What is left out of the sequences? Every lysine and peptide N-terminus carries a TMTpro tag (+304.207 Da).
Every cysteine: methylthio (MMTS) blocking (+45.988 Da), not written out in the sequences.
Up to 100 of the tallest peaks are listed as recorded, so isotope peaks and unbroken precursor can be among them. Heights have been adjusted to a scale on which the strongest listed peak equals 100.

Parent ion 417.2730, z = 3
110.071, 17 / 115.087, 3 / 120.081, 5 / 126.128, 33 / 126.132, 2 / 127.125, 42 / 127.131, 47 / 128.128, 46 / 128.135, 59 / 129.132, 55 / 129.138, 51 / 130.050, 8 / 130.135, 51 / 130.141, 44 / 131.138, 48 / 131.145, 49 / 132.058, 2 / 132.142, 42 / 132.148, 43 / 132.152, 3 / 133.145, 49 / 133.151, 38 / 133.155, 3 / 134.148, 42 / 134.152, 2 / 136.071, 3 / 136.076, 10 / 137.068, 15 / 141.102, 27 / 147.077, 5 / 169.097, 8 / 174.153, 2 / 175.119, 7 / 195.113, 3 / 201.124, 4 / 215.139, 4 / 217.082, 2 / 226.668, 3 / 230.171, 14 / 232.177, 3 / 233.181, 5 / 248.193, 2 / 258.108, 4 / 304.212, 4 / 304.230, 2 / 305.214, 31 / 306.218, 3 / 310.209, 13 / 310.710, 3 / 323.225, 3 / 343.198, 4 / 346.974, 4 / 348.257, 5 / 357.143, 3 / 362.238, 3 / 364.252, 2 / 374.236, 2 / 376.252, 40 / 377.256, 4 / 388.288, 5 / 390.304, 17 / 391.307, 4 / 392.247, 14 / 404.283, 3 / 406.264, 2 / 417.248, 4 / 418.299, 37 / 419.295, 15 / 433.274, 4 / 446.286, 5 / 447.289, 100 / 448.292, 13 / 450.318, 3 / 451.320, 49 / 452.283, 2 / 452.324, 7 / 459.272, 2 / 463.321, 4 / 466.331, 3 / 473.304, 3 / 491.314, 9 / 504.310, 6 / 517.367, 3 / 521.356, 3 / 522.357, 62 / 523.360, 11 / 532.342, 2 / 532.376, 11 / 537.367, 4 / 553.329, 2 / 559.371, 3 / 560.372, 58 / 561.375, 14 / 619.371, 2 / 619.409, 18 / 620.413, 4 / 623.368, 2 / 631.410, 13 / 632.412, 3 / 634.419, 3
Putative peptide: AALAPAK (0.95)
PTMs: only the fixed ones
Chemical formula: C45[13C]14H102N10[15N]4O14
Calculated monoisotopic mass: 1248.8051 Da
Precursor error: -6.3 ppm
Intensity explained: 81%
Bond coverage: 6 of 6
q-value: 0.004
Organism: Homo sapiens
Peak identities:
126.128 reporter
126.132 reporter
127.125 reporter
127.131 reporter
128.128 reporter
128.135 reporter
129.132 reporter
129.138 reporter
130.135 reporter
130.141 reporter
131.138 reporter
131.145 reporter
132.142 reporter
132.148 reporter
132.152 reporter
133.145 reporter
133.151 reporter
133.155 reporter
134.148 reporter
134.152 reporter
141.102 int AP-CO
169.097 int AP
305.214 whole tag
306.218 whole tag isotope
310.209 y3++
310.710 y3++ isotope
348.257 a1
376.252 b1
377.256 b1 isotope
419.295 a2
447.289 b2
448.292 b2 isotope
451.320 y1
452.324 y1 isotope
522.357 y2
523.360 y2 isotope
532.376 a3
560.372 b3
561.375 b3 isotope
619.409 y3
620.413 y3 isotope
631.410 b4
632.412 b4 isotope

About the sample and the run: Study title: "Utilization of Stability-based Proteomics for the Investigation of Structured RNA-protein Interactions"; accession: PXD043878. The sample was prepared from Homo sapiens. Sample conditions: strain: LNCaP; material: nuclear lysate. The proteins underwent trypsin digestion. Setup: Orbitrap Exploris 480, HCD.